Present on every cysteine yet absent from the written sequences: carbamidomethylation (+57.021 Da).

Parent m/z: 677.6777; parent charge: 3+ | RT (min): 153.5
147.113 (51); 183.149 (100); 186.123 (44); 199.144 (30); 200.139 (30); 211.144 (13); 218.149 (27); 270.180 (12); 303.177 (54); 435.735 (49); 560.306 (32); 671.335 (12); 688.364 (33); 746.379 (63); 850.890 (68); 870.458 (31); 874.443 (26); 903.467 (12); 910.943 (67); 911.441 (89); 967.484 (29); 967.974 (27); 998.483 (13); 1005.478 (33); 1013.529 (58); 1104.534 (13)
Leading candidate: PLFRPMQYSEDHAQIAK (almost certain, 99%)
Mass error: +3.4 ppm
Bond coverage: 8 of 16
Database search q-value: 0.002
Peak labels:
y1 147.11
a2 183.15
y2-H2O 200.14
b2 211.14
y2 218.15
b7^2+ 435.74
b14^2+ 850.89
b7 870.46
y15^2+ 910.94
y8 911.44
y16^2+ 967.48
y9 998.48

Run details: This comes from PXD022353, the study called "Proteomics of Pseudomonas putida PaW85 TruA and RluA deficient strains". Derived from Pseudomonas putida KT2440. The peptides result from digestion with trypsin. Mass spectrometer: LTQ Orbitrap XL.